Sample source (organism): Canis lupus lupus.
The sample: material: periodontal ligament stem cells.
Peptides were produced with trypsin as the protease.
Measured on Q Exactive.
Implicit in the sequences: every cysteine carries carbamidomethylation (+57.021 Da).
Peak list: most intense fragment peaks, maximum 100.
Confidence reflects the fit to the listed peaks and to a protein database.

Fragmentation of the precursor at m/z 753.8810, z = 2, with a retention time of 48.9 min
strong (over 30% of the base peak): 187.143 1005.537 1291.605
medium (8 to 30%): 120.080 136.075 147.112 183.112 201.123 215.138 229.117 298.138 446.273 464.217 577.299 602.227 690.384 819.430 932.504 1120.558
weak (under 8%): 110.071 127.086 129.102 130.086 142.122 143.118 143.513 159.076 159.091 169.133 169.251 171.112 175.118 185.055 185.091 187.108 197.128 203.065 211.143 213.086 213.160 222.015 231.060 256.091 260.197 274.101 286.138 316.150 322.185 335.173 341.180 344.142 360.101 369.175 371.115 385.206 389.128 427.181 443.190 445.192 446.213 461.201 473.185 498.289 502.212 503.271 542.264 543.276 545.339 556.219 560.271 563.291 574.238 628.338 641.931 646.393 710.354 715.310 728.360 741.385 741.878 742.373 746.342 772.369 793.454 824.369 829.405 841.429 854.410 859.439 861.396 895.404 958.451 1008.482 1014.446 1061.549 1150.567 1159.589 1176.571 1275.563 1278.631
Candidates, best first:
* LDSADPDFTVWIK (prob. 0.99)
Chemical formula: C70H103N15O22
Monoisotopic mass: 1505.7402 Da
Explained intensity: 31%
Observed mass: 1505.747 Da
Residues whose order the peaks leave open: L1-D2, P6-D7
Peak annotations:
- 1005.54: y8
- 229.12: b2
- 446.27: y3
- 201.12: a2
- 147.11: y1
- 120.08: immonium F
- 298.14: b3-H2O
- 1120.56: y9
- 503.27: y8^2+
- 316.15: b3
- 274.10: internal DSA
- 129.10: y1-H2O
- 130.09: y1-NH3
- 389.13: internal DSAD
- 746.34: internal PDFTVW
- 159.09: immonium W
- 256.09: internal DSA-H2O
- 646.39: y5
- 793.45: y6
- 560.27: internal PDFTV
- 502.21: b5
- 1278.63: y11
- 545.34: y4
- 369.18: b4-H2O
- 461.20: internal PDFT
- 260.20: y2